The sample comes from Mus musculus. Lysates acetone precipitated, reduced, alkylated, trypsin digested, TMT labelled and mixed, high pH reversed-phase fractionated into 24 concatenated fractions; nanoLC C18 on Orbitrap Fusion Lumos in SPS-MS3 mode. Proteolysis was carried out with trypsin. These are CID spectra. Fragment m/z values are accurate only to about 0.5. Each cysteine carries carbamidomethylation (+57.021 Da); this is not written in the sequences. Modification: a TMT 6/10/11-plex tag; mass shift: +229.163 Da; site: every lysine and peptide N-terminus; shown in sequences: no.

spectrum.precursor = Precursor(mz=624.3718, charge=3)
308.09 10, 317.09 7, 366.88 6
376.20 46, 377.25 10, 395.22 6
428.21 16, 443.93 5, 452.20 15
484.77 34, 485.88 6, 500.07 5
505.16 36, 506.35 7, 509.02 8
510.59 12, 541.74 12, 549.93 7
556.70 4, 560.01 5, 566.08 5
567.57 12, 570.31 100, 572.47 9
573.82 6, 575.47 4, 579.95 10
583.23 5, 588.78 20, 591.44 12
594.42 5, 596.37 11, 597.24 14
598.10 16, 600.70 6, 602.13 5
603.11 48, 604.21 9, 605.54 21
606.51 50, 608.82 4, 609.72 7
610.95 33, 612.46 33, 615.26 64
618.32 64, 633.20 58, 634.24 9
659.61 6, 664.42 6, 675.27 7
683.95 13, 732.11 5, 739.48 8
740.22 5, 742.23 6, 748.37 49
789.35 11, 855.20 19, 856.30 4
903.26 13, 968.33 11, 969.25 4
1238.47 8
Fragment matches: y3 2+ = 317.09 | y1 = 376.20 | y1 iso1 = 377.25 | y5 2+ = 395.22 | b6 2+ = 428.21 | y6 2+ = 452.20 | b7 2+ = 484.77 | y2 = 505.16 | y2 iso1 = 506.35 | y7 2+ = 509.02 | b8 2+ = 541.74 | b9 2+ = 570.31 | b10-H2O 2+ = 610.95 | parent-H2O 3+ = 618.32 | y3 = 633.20 | y3 iso1 = 634.24 | b11 2+ = 683.95 | y4 = 732.11 | b12-H2O 2+ = 739.48 | b5 = 742.23 | b12 2+ = 748.37 | y5 = 789.35 | b6 = 855.20 | b6 iso1 = 856.30 | y6 = 903.26 | b7 = 968.33 | b7 iso1 = 969.25 | b10 = 1238.47
Best match: INVADIINGVQEK 99%
Monoisotopic mass: 1870.0930 Da
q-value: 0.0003
Protein: Alpha-1,6-mannosylglycoprotein 6-beta-N-acetylglucosaminyltransferase A (Mgat5, Q8R4G6)
Residues the ladder does not order: I1-D5